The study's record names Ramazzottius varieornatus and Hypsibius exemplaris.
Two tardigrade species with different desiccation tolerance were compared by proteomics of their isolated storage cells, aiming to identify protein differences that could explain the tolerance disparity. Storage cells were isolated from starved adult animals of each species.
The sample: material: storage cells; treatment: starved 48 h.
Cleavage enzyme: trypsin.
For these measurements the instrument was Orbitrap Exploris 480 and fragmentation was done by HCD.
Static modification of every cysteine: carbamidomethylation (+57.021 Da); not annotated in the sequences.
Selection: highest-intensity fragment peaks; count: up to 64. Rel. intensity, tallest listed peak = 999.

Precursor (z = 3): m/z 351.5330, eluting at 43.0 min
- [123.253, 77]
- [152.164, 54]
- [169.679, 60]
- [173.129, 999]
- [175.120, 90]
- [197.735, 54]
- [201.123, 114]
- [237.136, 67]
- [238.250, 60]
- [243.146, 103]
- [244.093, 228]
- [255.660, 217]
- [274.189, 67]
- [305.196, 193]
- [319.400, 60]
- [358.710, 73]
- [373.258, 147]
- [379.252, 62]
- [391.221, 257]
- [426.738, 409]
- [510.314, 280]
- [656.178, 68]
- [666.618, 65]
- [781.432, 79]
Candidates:
1) SIAGDVHVVR (toss-up, 50%)
2) SLAGDVHVVR (toss-up, 50%)
The sequence fits with Ile and with Leu.
Fragment assignments, taking the likeliest candidate: y1 175.120 | y2 274.189 | y3 373.258 | y4 510.314 | y4²⁺ 255.660 | y5²⁺ 305.196 | y7 781.432 | y7²⁺ 391.221 | y8²⁺ 426.738 | b2 201.123 | a2 173.129 | internal VH 237.136 | internal AGD 244.093